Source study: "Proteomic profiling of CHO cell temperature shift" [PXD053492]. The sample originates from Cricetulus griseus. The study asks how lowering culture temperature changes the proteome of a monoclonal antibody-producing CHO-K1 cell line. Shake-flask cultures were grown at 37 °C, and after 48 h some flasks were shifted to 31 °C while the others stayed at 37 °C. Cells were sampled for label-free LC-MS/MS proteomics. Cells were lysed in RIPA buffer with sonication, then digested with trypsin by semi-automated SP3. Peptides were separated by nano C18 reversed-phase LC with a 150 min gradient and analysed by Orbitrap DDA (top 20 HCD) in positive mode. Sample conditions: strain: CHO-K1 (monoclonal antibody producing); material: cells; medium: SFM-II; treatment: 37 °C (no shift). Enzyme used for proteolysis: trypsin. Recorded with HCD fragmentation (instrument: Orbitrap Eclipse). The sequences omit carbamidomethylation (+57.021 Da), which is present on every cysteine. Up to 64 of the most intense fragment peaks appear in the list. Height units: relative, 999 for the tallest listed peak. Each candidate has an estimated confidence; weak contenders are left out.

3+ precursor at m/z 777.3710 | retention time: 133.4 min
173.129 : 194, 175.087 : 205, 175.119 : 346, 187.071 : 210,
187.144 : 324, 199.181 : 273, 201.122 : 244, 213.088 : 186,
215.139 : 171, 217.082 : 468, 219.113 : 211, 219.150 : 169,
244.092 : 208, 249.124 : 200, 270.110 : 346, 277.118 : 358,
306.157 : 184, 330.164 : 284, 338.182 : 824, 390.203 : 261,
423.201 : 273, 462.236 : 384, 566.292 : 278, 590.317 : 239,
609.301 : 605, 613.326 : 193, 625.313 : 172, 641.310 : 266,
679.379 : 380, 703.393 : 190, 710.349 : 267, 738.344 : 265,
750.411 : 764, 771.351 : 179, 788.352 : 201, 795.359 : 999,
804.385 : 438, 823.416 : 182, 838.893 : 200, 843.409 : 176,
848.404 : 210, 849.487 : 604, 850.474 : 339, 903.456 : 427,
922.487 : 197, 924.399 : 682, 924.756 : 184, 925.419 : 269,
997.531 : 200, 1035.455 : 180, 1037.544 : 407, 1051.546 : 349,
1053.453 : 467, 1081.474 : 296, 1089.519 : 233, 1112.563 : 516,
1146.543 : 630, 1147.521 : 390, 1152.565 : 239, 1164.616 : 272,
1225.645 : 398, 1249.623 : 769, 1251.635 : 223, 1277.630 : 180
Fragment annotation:
y1	175.119
internal PDG	270.110
y2	338.182
b3	423.201
y4	566.292
y11(2+)	625.313
y5	679.379
y6	750.411
y7	849.487
y9	1037.544
b9	1081.474
y10	1152.565
y11	1249.623
Possible identities:
  QFFIGENMNPDGMVALLDYR, probability 0.99
Mods: none
Calculated mass: 2329.0871 Da
Intensity explained: 27%
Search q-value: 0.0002
Order not shown by the fragments: Q1-F3, I4-N9, G12-M13, L17-D18